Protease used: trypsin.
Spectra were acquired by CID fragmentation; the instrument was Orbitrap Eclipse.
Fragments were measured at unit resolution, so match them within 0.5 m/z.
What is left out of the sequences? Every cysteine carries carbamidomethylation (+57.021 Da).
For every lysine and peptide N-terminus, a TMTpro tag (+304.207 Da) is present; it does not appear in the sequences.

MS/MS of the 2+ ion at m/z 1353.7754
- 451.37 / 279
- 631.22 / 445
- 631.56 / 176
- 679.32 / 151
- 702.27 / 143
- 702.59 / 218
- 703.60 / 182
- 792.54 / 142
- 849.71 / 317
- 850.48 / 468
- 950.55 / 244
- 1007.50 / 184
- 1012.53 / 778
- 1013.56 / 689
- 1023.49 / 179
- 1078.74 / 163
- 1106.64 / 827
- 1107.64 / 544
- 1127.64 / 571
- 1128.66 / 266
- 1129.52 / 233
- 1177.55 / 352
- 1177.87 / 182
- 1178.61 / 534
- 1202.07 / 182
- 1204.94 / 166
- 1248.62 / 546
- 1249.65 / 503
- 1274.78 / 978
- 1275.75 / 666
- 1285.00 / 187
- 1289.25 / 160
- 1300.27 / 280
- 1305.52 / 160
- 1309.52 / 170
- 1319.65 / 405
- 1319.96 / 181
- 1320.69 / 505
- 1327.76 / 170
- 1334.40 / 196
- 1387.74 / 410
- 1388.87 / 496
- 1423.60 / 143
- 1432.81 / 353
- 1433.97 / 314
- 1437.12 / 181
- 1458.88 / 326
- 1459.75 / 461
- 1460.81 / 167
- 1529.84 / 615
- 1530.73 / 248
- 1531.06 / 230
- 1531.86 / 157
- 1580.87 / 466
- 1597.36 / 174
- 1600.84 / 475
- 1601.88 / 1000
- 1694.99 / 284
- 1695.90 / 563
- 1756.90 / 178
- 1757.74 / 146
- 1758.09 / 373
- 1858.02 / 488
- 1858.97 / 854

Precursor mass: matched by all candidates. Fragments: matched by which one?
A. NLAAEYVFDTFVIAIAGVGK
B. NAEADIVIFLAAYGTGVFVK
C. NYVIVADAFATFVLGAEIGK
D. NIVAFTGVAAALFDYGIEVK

(D)

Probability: 0.99
Peak identities: 451.37 (y1), 631.56 (b3), 679.32 (y3), 702.59 (b4), 792.54 (y4), 850.48 (y13^2), 950.55 (b6), 1007.50 (b7), 1012.53 (y6), 1106.64 (b8), 1107.64 (b8 iso1), 1127.64 (y7), 1128.66 (y7 iso1), 1177.55 (b9), 1248.62 (b10), 1249.65 (b10 iso1), 1274.78 (y8), 1275.75 (y8 iso1), 1319.65 (b11), 1387.74 (y9), 1432.81 (b12), 1433.97 (b12 iso1), 1458.88 (y10), 1529.84 (y11), 1530.73 (y11 iso1), 1600.84 (y12), 1694.99 (b14), 1756.90 (y14), 1757.74 (y14 iso1), 1858.02 (y15)